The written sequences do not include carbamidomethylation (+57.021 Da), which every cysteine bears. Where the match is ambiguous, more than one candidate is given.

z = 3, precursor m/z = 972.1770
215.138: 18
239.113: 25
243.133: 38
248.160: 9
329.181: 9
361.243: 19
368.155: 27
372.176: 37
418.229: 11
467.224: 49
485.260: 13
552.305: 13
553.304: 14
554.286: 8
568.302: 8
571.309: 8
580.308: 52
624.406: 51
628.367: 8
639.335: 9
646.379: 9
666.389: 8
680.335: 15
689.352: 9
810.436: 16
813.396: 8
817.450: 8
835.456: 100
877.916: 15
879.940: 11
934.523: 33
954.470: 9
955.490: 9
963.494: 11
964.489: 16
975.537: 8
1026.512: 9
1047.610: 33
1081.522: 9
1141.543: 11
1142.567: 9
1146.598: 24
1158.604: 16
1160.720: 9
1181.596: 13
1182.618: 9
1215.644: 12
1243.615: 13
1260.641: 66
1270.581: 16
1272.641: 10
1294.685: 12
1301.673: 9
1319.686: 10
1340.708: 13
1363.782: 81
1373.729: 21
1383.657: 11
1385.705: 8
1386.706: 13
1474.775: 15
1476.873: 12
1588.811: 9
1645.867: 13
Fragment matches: 835.456 = y7; 243.133 = b2; 372.176 = b3; 1047.610 = y9; 934.523 = y8; 215.138 = a2; 1158.604 = y20-NH3(2+); 877.916 = b15(2+); 1181.596 = b10; 485.260 = b4; 1294.685 = b11; 1215.644 = y21(2+); 418.229 = y7(2+); 639.335 = y5; 689.352 = internal-PVAHFH; 954.470 = b8; 813.396 = b14(2+); 568.302 = y4
Suggested sequence: IEEIPKDELNLSEDEILVPVAHFHK (confidence 99%)
Modifications: none
Chemical formula: C132H208N32O42
Theoretical neutral mass: 2913.5124 Da
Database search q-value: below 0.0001
Precursor neutral mass: 2913.509 Da
Order not shown by the fragments: I1-E2, P5-E8, L9-N10, S12-D14, P19-V20, H22-K25

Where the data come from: The sample originates from Nasonia vitripennis. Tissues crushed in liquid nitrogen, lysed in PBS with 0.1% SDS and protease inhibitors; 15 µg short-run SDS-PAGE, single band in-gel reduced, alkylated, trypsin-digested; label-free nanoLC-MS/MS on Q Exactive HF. The protease used was trypsin. Instrument used: Q Exactive HF.